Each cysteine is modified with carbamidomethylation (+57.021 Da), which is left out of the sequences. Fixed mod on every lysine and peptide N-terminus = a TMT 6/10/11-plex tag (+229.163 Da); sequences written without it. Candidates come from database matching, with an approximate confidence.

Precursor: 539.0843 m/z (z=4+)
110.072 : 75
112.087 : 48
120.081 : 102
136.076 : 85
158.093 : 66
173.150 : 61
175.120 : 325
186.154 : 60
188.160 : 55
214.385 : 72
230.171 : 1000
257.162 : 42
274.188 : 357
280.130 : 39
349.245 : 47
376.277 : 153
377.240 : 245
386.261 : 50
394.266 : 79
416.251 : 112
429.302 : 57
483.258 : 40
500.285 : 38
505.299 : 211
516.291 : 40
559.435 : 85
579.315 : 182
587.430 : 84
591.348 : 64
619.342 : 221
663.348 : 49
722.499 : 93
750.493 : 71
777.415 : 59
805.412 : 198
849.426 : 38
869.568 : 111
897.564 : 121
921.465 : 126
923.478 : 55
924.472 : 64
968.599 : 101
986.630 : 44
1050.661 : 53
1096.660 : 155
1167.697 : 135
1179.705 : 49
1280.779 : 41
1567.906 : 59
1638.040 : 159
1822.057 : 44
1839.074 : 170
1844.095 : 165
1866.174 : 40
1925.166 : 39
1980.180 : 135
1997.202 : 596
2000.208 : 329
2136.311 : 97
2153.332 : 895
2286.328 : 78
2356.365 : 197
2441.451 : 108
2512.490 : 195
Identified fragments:
y1: 175.120
y4: 516.291
y6: 986.630
b1: 587.430
b2: 750.493
b3: 897.564
b4: 968.599
b5: 1096.660
b6: 1167.697
b7: 1280.779
b8: 1638.040
y1-NH3: 158.093
a1: 559.435
a2: 722.499
a3: 869.568
precursor: 2153.332
imm(R-NH3): 112.087
imm(F): 120.081
imm(Y): 136.076
cleaved tag: 230.171
Putative peptide: KYFAQALKLNNR
Probability correct: 99%
Also possible: none
PTMs: only the fixed ones
Monoisotopic mass: 2152.3089 Da
Precursor mass error: -0.4 ppm
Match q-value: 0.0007
Protein: ER membrane protein complex subunit 2 (EMC2, Q15006)
Observed mass: 2152.308 Da
Order not shown by the fragments: L9-N11

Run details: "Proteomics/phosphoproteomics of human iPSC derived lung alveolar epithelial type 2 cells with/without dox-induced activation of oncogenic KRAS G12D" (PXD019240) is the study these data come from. Sample: Homo sapiens. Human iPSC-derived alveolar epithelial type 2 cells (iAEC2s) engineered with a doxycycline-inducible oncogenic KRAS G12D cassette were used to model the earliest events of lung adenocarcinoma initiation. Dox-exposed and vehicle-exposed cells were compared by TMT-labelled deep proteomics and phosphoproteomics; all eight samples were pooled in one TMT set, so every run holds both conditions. The sample: strain: iPSC line with NKX2-1 GFP and SFTPC tdTomato reporters; material: iPSC-derived alveolar epithelial type 2 cells; genotype: doxycycline-inducible KRAS G12D in AAVS1; extract: whole proteome; tmt mix: doxycycline vs vehicle. enzyme=trypsin. MS used: Q Exactive HF-X. Multiply charged fragments may be listed at their singly charged m/z, since the data were charge-deconvoluted.